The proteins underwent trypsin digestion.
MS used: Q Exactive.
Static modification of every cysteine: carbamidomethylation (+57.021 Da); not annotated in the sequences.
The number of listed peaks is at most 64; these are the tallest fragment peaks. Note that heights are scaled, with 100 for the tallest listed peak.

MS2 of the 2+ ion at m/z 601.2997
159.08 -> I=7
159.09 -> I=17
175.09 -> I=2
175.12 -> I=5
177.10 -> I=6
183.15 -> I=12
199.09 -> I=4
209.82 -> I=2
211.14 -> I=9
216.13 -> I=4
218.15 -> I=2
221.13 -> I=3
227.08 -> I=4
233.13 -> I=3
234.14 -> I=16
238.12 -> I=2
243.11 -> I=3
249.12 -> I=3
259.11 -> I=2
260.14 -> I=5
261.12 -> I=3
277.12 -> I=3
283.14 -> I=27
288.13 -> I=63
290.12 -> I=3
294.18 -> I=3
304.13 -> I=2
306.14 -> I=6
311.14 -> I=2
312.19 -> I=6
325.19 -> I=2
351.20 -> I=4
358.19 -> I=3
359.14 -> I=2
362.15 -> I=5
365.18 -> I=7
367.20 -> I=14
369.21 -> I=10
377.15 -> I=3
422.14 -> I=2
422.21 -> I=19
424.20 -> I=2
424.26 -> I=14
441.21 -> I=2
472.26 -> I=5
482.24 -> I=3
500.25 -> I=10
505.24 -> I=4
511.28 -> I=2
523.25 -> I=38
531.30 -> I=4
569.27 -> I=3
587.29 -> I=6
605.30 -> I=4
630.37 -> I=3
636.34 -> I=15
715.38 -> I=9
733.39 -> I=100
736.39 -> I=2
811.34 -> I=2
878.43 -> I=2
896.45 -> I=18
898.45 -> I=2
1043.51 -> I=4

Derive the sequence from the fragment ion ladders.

The neutral mass of the precursor (m/z 601.2997, 2+) is 1200.585 Da.

y ions, from the C-terminus, starting at water plus a proton (19.018):
y2 218.15: +199.13 = a gap consistent with A + K
y3 365.18: +147.03 = M(+15.99)
y4 422.21: +57.03 = G
y5 523.25: +101.04 = T
y6 636.34: +113.09 = L/I
y7 733.39: +97.05 = P
y8 896.45: +163.06 = Y
y9 1043.51: +147.06 = F
Step from the final y ion to the whole peptide (MH+): 158.08 = a gap consistent with A + S, or G + T

b-ion ladder, read starting at the N-terminus, from a single proton (1.007):
b2 159.08: +158.07 = a gap consistent with A + S, or G + T
b3 306.14: +147.06 = F

From these steps alone: (158.07 Da)FYPLTGM[+15.9949](199.13 Da). Read L as L or I.

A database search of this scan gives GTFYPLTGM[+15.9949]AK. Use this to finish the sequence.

Gap 158.07 -> GT (158.069)
Gap 199.13 -> AK (199.132)
Whole peptide: calculated 1200.585 Da, measured 1200.585.

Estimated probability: 99%
Annotation:
- 218.15: y2
- 365.18: y3
- 422.21: y4
- 523.25: y5
- 636.34: y6
- 733.39: y7
- 367.20: y7++
- 896.45: y8
- 1043.51: y9
- 159.08: b2
- 306.14: b3
- 505.24: y5-H2O
- 715.38: y7-H2O
- 878.43: y8-H2O
- 288.13: b3-H2O
- 183.15: int PL-CO
- 211.14: int PL
- 221.13: int TF-CO
- 233.13: int YP-CO
- 249.12: int TF
- 261.12: int YP
- 283.14: int FY-CO
- 294.18: int PLT-H2O
- 311.14: int FY
- 312.19: int PLT
- 369.21: int PLTG
- 377.15: int TGM[+15.9949]A
- 587.29: int PLTGM[+15.9949]A